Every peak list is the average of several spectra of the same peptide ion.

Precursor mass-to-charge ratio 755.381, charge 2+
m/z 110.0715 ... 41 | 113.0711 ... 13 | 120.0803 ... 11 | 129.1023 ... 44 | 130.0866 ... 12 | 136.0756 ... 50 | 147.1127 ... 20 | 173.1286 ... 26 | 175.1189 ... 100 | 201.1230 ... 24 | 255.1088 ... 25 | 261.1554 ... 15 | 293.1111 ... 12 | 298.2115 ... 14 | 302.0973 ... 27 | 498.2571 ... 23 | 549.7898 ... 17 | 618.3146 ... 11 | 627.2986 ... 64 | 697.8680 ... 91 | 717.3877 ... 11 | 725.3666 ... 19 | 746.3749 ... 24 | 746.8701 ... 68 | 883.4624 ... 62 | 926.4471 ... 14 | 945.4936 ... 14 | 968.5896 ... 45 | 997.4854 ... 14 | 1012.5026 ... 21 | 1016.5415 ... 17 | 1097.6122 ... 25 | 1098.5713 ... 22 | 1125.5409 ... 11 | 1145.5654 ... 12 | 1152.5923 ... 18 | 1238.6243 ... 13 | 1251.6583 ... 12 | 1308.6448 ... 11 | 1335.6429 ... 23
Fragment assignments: 175.1189 [y1]; 498.2571 [y3]; 627.2986 [y4]; 926.4471 [y7]; 997.4854 [y8]; 1125.5409 [y9]; 1238.6243 [y10]; 697.8680 [y11^2]; 883.4624 [b8]; 1012.5026 [b9]; 1335.6429 [b11]; 255.1088 [b2-17]; 746.3749 [p-18^2]; 746.8701 [p-17^2]; 110.0715 [imm(H)]
ID: DRIQAALDEWHR (99%)
Molecular formula: C65H100N22O20 | Share of listed intensity explained: 54% | Protein match: Malate synthase G (glcB, P37330) | Location: 58-69

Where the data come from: Taxonomy: Escherichia coli. Ions fragmented via HCD.